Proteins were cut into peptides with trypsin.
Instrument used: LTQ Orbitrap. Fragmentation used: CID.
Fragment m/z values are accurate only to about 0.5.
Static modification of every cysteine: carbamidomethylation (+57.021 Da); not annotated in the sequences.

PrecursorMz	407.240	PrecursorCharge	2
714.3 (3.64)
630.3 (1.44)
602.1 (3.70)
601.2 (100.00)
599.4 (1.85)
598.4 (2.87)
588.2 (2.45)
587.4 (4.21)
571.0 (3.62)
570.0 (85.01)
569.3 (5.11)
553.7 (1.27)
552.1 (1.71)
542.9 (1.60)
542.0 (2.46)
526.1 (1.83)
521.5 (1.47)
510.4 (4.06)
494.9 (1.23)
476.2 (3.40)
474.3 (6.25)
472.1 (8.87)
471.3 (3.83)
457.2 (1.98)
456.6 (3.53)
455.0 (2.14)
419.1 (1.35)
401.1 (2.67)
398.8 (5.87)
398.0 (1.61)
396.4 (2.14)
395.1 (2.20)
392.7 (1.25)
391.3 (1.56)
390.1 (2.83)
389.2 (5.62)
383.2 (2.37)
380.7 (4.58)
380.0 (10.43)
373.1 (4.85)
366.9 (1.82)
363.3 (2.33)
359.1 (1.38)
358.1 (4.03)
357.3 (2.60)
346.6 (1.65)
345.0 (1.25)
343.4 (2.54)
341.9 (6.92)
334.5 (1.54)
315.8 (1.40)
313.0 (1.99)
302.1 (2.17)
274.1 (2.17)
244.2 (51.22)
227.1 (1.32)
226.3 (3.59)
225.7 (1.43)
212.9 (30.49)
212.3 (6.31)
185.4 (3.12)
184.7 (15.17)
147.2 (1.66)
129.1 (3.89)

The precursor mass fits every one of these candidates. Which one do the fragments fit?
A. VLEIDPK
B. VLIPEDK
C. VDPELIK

A
Matched b and y ions: 11 for A, 8 for B and 5 for C.

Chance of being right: 99%
Ion assignments:
b2: 212.9
y2: 244.2
y4: 472.1
b5: 570.0
b5 isotope: 571.0
y5: 601.2
y5 isotope: 602.1
y6: 714.3